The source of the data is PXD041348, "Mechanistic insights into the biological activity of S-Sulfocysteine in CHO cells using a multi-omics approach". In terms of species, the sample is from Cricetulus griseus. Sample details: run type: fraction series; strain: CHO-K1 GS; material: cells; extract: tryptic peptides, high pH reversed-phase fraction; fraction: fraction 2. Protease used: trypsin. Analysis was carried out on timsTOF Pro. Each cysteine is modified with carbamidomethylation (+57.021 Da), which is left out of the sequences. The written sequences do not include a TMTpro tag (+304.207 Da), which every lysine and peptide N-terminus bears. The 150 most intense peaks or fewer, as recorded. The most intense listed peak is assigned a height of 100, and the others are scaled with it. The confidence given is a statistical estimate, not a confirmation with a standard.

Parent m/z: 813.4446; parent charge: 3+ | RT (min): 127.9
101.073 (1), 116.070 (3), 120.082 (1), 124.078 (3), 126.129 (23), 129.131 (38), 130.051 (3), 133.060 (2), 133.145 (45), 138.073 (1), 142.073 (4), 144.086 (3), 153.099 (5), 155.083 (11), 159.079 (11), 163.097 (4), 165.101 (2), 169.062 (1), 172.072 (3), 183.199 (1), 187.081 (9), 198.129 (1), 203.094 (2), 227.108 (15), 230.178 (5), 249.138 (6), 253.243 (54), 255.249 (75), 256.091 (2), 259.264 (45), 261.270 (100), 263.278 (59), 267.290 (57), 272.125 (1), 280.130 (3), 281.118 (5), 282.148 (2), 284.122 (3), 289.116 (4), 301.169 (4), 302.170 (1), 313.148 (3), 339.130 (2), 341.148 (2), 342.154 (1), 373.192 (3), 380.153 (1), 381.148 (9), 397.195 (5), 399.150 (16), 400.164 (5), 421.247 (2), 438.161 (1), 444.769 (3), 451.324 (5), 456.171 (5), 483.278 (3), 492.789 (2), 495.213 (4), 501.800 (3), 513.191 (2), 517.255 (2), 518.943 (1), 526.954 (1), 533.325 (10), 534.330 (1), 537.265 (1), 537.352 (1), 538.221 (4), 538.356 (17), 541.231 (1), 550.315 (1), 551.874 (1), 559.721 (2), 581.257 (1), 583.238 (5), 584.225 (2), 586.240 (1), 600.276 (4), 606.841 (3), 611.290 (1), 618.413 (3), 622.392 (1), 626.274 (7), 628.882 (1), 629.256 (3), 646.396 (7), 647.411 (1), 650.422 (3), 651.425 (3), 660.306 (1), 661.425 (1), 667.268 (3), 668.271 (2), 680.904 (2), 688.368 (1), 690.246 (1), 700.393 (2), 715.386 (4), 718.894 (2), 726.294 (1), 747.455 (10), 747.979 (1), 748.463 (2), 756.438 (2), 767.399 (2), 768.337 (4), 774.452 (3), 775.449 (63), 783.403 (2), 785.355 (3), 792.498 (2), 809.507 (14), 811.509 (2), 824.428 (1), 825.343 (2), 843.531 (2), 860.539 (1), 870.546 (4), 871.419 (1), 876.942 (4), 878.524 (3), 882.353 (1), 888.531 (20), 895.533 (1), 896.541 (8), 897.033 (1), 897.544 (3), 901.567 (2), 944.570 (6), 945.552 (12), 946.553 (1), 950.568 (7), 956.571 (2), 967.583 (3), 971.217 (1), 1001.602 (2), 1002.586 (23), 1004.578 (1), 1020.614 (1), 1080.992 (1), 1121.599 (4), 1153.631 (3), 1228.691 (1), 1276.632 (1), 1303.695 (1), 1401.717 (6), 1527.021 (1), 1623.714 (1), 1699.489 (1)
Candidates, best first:
* DILELGGPEGDAASGTISK [99%]
Modifications: only the fixed ones
Calculated monoisotopic mass: 2437.3197 Da
Share of listed intensity explained: 33%
Cleavages seen: 12 of 18
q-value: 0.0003
Measured neutral mass: 2437.312 Da
Order taken from the database: D1-I2, L3-E4, P8-E9, D11-A12, G15-I17
Peak assignments: 126.129 reporter ion, 129.131 reporter ion, 133.145 reporter ion, 302.170 internal TIS, 341.148 internal GGPE, 342.154 internal GGPE isotope, 399.150 internal PEGD, 451.324 y1, 533.325 b2, 534.330 b2 isotope, 538.356 y2, 541.231 internal PEGDAA, 618.413 a3, 718.894 y12 2+, 747.455 a4, 748.463 a4 isotope, 767.399 y14-NH3 2+, 775.449 b4, 809.507 y5, 860.539 a5, 878.524 y6-H2O, 888.531 b5, 896.541 y6, 897.544 y6 isotope, 945.552 b6, 946.553 b6 isotope, 950.568 y7-NH3, 967.583 y7, 1002.586 b7, 1020.614 y8-H2O, 1153.631 y9, 1228.691 b9